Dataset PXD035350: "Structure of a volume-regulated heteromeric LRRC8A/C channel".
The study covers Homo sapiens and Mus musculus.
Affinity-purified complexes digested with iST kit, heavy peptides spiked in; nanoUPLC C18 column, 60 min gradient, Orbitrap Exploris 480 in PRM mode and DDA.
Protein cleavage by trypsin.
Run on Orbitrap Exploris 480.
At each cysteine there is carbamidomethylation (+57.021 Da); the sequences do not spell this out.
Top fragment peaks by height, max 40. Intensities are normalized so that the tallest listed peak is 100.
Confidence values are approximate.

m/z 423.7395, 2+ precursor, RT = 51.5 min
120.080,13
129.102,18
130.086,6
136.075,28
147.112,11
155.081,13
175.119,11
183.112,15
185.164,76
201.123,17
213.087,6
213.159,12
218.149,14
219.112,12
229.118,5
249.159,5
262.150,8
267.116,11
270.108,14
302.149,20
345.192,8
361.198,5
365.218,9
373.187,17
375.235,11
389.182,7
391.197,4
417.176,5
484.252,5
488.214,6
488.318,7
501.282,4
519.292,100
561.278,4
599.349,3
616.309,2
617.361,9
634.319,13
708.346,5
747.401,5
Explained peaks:
120.080 imm. F
129.102 y1-H2O+
130.086 y1-NH3+
147.112 y1+
155.081 int PG
185.164 a2+
201.123 y2-NH3+
213.087 int DP
213.159 b2+
218.149 y2+
219.112 int FA
229.118 int ID
270.108 int DPG
302.149 int PGF
365.218 y3+
373.187 int PGFA
417.176 int DPGF
519.292 y5+
616.309 y6-H2O+
634.319 y6+
747.401 y7+
Best candidate: VIDPGFAK
Chance of being right: 0.99
Lower-ranked matches: -
Modified residues: none
Molecular formula: C40H63N9O11
Monoisotopic mass: 845.4647 Da
Matched intensity: 71%
Bond coverage: 6 of 7
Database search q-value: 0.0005
Precursor neutral mass: 845.464 Da
Specificity: one end was not made by the enzyme